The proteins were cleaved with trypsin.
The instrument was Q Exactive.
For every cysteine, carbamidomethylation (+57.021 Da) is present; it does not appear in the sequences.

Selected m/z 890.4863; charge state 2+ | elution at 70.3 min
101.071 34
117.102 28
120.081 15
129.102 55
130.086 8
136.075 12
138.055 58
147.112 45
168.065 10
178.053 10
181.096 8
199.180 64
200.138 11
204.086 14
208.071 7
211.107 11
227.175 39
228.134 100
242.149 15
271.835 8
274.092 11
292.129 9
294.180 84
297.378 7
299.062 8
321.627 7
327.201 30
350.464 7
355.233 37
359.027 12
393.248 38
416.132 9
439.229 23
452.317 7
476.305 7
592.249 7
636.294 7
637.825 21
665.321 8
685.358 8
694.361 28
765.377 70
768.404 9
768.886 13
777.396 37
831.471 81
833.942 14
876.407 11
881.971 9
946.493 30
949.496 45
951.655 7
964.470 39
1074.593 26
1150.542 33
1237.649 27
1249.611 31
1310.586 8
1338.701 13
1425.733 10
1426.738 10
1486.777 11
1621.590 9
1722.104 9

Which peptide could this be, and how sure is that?
ILQSTYKDPNNLVFK, probability 0.99

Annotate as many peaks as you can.
Imm-Q at 101.071, Imm-F at 120.081, y(1)-H2O at 129.102, y(1)-NH3 at 130.086, Imm-Y at 136.075, y(1) at 147.112, a(2) at 199.180, int NL-CO at 200.138, b(2) at 227.175, int NL at 228.134, int LQ at 242.149, y(2) at 294.180, int NLV at 327.201, b(3) at 355.233, y(3) at 393.248, int PNNL at 439.229, b(11)++ at 637.825, b(12)-H2O++ at 685.358, b(12)++ at 694.361, y(13)-NH3++ at 768.886, y(13)++ at 777.396, y(7) at 831.471, y(14)++ at 833.942, precursor-NH3++ at 881.971, y(8) at 946.493, b(8) at 949.496, y(9) at 1074.593, y(10) at 1237.649, y(11) at 1338.701, y(12) at 1425.733, y(12) isotope at 1426.738, b(13) at 1486.777

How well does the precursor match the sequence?
The calculated m/z is 890.4856, so the error is +0.8 ppm.

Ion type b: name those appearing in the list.
b2, b3, b8, b11, b12 and b13.

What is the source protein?
Maltase-glucoamylase (MGAM, A0A3Q2LDB5), residues 914 to 928.